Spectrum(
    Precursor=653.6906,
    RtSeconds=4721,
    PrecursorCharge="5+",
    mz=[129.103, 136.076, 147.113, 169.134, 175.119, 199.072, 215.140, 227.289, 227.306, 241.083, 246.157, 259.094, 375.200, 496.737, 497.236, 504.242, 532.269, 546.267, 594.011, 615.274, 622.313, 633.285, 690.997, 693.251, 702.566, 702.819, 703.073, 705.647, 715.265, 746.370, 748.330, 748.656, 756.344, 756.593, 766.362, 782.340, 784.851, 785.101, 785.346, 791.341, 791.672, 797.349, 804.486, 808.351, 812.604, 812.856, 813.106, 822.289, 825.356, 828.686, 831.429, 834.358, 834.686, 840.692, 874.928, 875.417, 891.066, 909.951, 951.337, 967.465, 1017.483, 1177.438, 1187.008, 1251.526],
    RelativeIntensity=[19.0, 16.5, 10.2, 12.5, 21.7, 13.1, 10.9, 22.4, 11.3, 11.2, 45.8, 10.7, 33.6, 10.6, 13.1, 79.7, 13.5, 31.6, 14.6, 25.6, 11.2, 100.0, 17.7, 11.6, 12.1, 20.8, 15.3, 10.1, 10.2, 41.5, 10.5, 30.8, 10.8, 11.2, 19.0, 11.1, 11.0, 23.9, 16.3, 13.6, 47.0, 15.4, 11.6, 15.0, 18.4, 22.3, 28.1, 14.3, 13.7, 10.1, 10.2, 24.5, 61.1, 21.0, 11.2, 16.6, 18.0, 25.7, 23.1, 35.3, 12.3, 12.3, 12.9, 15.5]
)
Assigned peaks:
* 633.29 = y5
* 504.24 = y4
* 246.16 = y2
* 746.37 = y6
* 967.47 = y16++
* 375.20 = y3
* 909.95 = y15++
* 615.27 = y5-H2O
* 951.34 = b8-NH3
* 175.12 = y1
* 766.36 = y19+++
* 691.00 = y17+++
* 875.42 = y7
* 1251.53 = b21-NH3++
* 797.35 = b20+++
* 822.29 = b7-NH3
* 1187.01 = b20-NH3++
* 1177.44 = b10-NH3
* 693.25 = b6-NH3
* 241.08 = EE-H2O internal
* 259.09 = EE internal
* 715.27 = b12-NH3++
ID: QDDVHDEEPEHDAFRLPTEEELEEEAR
Assignment confidence: fairly high
Close rivals: none
Molecular formula: C136H202N38O56; Calculated monoisotopic mass: 3263.4127 Da; Share of listed intensity explained: 45%; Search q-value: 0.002

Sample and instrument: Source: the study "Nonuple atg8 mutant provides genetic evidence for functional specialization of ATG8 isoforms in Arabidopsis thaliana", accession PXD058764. Sample origin: Arabidopsis thaliana. The sample: strain: Col-0; material: seedlings, 7-day-old; extract: streptavidin pull-down of biotinylated proteins, on-bead trypsin digest. Digestion was done with trypsin. Which instrument and fragmentation? Orbitrap Exploris 480 and HCD.